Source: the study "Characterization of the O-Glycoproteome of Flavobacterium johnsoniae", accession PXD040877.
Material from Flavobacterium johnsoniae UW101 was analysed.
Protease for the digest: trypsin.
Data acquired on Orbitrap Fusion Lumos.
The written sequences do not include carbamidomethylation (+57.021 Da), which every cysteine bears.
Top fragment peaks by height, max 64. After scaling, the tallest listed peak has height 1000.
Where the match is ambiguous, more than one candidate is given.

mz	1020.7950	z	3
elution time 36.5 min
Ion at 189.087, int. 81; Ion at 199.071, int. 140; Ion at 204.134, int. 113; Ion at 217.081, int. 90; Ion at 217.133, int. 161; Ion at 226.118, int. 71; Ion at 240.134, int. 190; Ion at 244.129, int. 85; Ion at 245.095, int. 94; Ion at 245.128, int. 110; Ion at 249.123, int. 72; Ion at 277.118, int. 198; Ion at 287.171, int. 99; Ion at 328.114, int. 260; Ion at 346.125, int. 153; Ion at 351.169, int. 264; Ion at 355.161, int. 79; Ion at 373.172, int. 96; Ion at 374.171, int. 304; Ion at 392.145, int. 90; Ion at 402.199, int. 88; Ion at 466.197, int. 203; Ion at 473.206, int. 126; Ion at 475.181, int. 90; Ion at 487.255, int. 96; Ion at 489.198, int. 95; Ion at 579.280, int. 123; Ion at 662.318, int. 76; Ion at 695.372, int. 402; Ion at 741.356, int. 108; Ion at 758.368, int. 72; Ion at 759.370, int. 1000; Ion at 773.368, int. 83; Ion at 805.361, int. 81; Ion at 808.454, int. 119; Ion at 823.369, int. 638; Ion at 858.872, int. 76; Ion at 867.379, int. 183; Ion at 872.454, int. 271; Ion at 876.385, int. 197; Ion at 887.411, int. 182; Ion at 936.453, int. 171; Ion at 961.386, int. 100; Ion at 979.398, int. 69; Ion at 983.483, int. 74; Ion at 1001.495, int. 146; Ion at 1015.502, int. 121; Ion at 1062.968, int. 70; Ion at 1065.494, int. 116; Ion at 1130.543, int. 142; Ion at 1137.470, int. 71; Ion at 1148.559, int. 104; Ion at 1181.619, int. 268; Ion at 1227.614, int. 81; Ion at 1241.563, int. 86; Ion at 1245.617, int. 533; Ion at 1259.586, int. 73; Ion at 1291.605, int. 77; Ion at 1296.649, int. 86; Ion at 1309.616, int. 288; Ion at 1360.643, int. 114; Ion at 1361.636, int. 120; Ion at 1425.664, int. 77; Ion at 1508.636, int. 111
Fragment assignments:
| m/z | ion |
|---|---|
| 759.370 | y7-CH4SO |
| 823.369 | y7 |
| 1245.617 | y11-CH4SO |
| 374.171 | PFE internal |
| 1309.616 | y11 |
| 872.454 | y8-CH4SO |
| 351.169 | y3 |
| 328.114 | b3-H2O |
| 466.197 | y4 |
| 876.385 | b15²⁺ |
| 867.379 | b15-H2O²⁺ |
| 936.453 | y8 |
| 346.125 | b3 |
| 1001.495 | y9-CH4SO |
| 199.071 | b2-H2O |
| 473.206 | PM(ox)ID internal |
| 579.280 | y5 |
| 1361.636 | y12-CH4SO isotope |
| 1065.494 | y9 |
| 1360.643 | y12-CH4SO |
| 204.134 | y2 |
| 1508.636 | b13 |
| 1148.559 | y10-CH4SO |
| 961.386 | b8-H2O |
| 287.171 | y3-CH4SO |
| 487.255 | PFEL internal |
| 373.172 | EDK internal |
| 489.198 | DPFE internal |
| 392.145 | FED internal |
| 217.081 | b2 |
| 475.181 | b4-H2O |
| 402.199 | y4-CH4SO |
| 1241.563 | b21²⁺ |
| 805.361 | y7-H2O |
| 189.087 | a2 |
| 355.161 | EDK-H2O internal |
| 1291.605 | y11-H2O |
| 662.318 | y6-CH4SO |
| 1137.470 | b10 |
| 1062.968 | b18²⁺ |
| 979.398 | b8 |
Proposed sequence: ESEFEDKNGTLEEKDPFELPM(ox)IDM(ox)GK (0.99)
PTMs: oxidation on M21 and oxidation on M24
Elemental formula: C131H202N30O50S2
Calculated mass: 3059.3628 Da
Precursor mass error: +0.1 ppm
Matched intensity: 71%
Cleavages seen: 13 of 25
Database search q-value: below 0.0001
Protein: Uncharacterized protein (Fjoh_2068, A5FI74)
Precursor neutral mass: 3059.363 Da
Order not fixed by the main ion series: E1-S2, F4-N8, G9-T10, L11-E13, K14-D15, P16-F17, P20-M21, G25-K26